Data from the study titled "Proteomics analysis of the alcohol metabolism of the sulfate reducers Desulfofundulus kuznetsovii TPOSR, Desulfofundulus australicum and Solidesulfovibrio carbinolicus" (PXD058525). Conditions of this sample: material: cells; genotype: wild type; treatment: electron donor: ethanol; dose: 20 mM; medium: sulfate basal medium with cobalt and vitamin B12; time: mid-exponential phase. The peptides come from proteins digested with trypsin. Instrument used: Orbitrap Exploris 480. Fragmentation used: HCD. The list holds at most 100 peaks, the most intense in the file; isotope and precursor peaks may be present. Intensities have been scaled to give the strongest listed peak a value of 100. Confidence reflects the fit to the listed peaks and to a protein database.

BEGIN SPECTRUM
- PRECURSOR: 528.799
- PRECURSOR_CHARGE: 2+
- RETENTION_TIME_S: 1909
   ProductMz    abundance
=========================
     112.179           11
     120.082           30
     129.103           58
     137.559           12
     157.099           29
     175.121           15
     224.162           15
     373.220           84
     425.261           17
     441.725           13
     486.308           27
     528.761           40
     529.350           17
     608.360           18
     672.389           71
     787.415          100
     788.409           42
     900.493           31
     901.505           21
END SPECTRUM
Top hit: GVIDWIPTR (very strong, 99%)
Calculated mass: 1055.5764 Da; Bond coverage: 6 of 8; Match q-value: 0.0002; Source protein: Glycosyltransferase family 1 protein (C3Y92_14530, A0A4P6HMC7); Order not shown by the fragments: G1-V2, P7-T8
Fragment annotation: a2 at 129.10, b2 at 157.10, y1 at 175.12, y3 at 373.22, y4 at 486.31, y5 at 672.39, y6 at 787.42, y7 at 900.49